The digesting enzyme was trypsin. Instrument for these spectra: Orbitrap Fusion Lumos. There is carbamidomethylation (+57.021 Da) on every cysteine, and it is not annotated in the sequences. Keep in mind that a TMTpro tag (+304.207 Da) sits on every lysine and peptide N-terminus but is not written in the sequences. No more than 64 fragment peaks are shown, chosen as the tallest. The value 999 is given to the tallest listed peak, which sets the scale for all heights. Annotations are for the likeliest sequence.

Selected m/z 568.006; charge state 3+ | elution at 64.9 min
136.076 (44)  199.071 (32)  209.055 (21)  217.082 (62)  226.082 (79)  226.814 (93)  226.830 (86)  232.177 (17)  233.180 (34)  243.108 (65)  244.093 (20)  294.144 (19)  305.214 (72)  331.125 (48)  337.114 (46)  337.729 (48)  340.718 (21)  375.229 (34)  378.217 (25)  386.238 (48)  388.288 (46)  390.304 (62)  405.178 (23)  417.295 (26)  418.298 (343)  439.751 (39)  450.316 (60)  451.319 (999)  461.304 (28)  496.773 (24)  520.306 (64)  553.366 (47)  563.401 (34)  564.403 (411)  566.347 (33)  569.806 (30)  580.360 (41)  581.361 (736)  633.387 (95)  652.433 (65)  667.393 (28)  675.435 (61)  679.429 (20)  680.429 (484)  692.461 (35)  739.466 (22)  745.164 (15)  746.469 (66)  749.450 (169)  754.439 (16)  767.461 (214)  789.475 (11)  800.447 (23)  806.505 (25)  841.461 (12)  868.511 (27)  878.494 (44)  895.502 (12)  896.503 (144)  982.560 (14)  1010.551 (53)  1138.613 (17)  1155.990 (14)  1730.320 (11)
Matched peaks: [(451.319, "y1"), (581.361, "b2"), (680.429, "b3"), (564.403, "y2"), (418.298, "b1"), (767.461, "b4"), (749.450, "b4-H2O"), (896.503, "b5"), (226.082, "internal EN-H2O"), (305.214, "tag ion"), (243.108, "internal NQ"), (652.433, "a3"), (217.082, "internal SE"), (390.304, "a1"), (675.435, "y3-NH3"), (1010.551, "b6"), (331.125, "internal SEN"), (553.366, "a2"), (136.076, "imm. Y"), (878.494, "b5-H2O"), (692.461, "y3"), (199.071, "internal SE-H2O"), (868.511, "a5"), (806.505, "y4"), (739.466, "a4"), (244.093, "internal EN"), (1138.613, "b7"), (789.475, "y4-NH3")]
Call: LYVSENQLK
Estimated confidence: 0.99
PTMs: only the fixed ones; Formula: C65[13C]14H130N14[15N]4O22; Calculated monoisotopic mass: 1700.9958 Da; Backbone bonds with an ion: 8 of 8; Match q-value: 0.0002; Observed mass: 1700.996 Da; Residues whose order the peaks leave open: none